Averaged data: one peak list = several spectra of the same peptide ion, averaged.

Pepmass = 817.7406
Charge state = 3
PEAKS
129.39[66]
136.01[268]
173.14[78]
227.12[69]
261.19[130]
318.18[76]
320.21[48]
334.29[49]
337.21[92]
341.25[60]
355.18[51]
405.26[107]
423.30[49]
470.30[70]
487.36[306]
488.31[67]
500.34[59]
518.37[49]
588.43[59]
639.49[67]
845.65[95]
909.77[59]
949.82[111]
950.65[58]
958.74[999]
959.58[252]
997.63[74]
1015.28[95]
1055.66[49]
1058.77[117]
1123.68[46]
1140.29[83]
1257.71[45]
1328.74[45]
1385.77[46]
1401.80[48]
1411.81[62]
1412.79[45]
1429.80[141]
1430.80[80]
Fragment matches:
ion	m/z
y2 +NK	261.19
y4 +PE	487.36
y5 +T	588.43
y15^2+	845.65
y17^2+ +PE	958.74
y17^3+	639.49
y18^2+ +L	1015.28
y19^2+ +S	1058.77
y20^2+ +Y	1140.29
b2 +AT	173.14
b4 +YS	423.30
y4-17	470.30
b3-18	318.18
b4-18	405.26
y17-18^2+ or y17-17^2+	949.82
imm. Y	136.01
y4 M+1	488.31
Putative IDs: {"ATYSLPEATTLRLDMEATPENK": "90%"}
Modifications: none
Chemical formula: C105H171N27O38S
Monoisotopic mass: 2450.1999 Da
Share of listed intensity explained: 64%
Cleavages seen: 8 of 21
Residues the ladder does not order: A1-T2, P6-E7, A8-A17, P19-E20, N21-K22

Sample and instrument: Derived from Zea mays. Precursor fragmentation: HCD. Fragment masses are of low resolution, good to about 0.5 m/z.